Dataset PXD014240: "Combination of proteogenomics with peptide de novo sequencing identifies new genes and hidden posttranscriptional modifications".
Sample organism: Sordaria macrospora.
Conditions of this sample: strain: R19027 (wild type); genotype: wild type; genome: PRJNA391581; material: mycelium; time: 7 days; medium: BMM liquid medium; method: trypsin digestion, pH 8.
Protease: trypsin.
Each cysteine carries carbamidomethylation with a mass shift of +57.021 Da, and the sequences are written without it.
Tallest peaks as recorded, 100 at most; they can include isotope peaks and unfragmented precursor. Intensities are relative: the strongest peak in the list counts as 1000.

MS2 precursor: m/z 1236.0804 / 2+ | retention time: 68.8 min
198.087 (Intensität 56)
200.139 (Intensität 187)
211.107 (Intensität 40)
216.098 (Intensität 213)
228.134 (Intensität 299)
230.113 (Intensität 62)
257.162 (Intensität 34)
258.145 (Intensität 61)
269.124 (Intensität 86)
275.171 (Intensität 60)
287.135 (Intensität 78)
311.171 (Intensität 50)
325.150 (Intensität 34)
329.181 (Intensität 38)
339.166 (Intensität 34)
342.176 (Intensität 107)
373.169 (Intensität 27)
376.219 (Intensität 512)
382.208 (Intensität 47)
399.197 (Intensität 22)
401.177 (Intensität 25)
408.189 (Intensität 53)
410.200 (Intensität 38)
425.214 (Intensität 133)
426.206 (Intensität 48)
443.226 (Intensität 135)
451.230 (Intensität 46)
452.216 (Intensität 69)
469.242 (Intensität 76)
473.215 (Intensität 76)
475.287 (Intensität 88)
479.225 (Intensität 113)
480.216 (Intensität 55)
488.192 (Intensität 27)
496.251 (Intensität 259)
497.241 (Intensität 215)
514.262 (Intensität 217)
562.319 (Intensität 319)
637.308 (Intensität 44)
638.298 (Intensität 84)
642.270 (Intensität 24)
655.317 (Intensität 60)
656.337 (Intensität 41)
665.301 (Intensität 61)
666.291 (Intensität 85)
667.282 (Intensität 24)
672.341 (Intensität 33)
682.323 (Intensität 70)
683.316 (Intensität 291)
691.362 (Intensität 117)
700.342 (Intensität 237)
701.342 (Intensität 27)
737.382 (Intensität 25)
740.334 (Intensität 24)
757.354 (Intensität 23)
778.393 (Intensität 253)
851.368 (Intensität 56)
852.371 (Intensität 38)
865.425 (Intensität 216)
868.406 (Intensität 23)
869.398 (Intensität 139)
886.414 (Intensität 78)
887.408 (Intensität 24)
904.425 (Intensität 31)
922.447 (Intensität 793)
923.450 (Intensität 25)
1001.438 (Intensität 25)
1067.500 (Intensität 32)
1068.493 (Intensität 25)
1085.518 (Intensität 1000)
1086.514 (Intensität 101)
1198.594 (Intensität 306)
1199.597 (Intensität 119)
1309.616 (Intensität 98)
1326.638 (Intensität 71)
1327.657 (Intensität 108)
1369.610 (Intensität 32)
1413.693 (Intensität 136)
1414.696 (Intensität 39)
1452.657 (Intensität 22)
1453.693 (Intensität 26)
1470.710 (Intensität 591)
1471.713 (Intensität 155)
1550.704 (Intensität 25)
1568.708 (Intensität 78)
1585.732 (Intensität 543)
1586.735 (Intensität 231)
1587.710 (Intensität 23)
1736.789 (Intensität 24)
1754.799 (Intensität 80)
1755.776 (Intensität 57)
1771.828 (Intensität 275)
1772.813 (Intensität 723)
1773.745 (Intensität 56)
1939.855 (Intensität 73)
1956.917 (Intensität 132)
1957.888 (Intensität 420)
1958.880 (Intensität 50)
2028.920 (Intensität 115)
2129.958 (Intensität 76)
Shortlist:
  NLNTAWWDGSQIYGSSESVTQK (confident, 99%)
Modifications: none
Mass error: +2.5 ppm
Share of listed intensity explained: 76%
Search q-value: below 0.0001
Peak labels: internal-NT-H2O = 198.087, a2 = 200.139, b2-NH3 = 211.107, internal-NT = 216.098, b2 = 228.134, internal-TQ = 230.113, y2-H2O = 257.162, y2-NH3 = 258.145, internal-NTA-H2O = 269.124, y2 = 275.171, internal-NTA = 287.135, internal-LNT-H2O = 311.171, b3-NH3 = 325.150, internal-LNT = 329.181, b3 = 342.176, y3 = 376.219, b4-H2O = 425.214, b4 = 443.226, internal-NTAW = 473.215, y4 = 475.287, internal-WWD = 488.192, b5-H2O = 496.251, b5 = 514.262, y5 = 562.319, y12-NH3²⁺ = 655.317, a6 = 672.341, b6-H2O = 682.323, b6-NH3 = 683.316, y6 = 691.362, b6 = 700.342, b6 isotope = 701.342, y7 = 778.393, y8 = 865.425, b7-H2O = 868.406, b7-NH3 = 869.398, b7 = 886.414, y9 = 922.447, y9 isotope = 923.450, b8 = 1001.438, y10-H2O = 1067.500, y10 = 1085.518, y10 isotope = 1086.514, y11 = 1198.594, y11 isotope = 1199.597, y12-NH3 = 1309.616, b12-NH3 = 1369.610, y13 = 1413.693, y13 isotope = 1414.696, y14 = 1470.710, y14 isotope = 1471.713, y15-NH3 = 1568.708, y15 = 1585.732, y15 isotope = 1586.735, y16-NH3 = 1754.799, y17 = 1957.888, y17 isotope = 1958.880, y18 = 2028.920, y19 = 2129.958